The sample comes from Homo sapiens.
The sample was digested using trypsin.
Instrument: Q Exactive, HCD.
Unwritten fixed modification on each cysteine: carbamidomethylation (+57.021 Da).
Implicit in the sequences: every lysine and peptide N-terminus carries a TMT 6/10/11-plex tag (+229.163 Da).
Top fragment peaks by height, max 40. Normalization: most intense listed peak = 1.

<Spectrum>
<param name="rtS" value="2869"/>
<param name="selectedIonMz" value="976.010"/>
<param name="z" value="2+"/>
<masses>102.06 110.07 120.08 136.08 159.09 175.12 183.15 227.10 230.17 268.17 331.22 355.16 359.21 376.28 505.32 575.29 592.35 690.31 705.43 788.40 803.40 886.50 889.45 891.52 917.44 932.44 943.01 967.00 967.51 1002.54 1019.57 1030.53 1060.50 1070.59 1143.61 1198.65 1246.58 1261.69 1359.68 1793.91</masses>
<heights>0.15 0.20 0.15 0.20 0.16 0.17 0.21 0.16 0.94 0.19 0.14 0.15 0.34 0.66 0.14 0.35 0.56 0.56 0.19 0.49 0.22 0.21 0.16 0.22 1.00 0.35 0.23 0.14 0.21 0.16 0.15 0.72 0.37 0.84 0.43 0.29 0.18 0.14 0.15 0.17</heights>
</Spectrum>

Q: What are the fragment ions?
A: 376.28 [y1] | 505.32 [y2] | 592.35 [y3] | 705.43 [y4] | 891.52 [y5] | 1019.57 [y6] | 1261.69 [y8] | 359.21 [b1] | 575.29 [b3] | 690.31 [b4] | 803.40 [b5] | 932.44 [b6] | 1060.50 [b7] | 1246.58 [b8] | 1359.68 [b9] | 1002.54 [y6-NH3] | 788.40 [y11-NH3^2] | 331.22 [a1] | 967.00 [prec-H2O^2] | 967.51 [prec-NH3^2] | 102.06 [imm. E] | 159.09 [imm. W] | 230.17 [intact tag]

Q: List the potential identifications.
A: ETDDLEQWISEK
Probability: 99%

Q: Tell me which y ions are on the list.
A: y1, y2, y3, y4, y5, y6 and y8.